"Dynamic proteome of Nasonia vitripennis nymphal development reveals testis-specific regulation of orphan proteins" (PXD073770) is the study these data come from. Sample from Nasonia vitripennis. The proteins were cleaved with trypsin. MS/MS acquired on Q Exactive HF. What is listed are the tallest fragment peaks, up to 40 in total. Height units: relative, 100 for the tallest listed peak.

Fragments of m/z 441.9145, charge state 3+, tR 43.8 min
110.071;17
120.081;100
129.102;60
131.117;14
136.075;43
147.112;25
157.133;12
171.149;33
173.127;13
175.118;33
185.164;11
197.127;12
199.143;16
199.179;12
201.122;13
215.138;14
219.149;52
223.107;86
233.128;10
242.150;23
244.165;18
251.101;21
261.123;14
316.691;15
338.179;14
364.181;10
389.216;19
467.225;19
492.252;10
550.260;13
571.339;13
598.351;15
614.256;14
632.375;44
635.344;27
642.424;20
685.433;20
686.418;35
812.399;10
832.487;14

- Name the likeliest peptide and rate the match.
  SYLQSLPYKPK 99%

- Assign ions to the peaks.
  129.102 is y1-H2O; 136.075 is Imm-Y; 147.112 is y1; 223.107 is a2; 244.165 is y2; 251.101 is b2; 316.691 is y5(2+); 364.181 is b3; 389.216 is internal PYK; 632.375 is y5; 832.487 is y7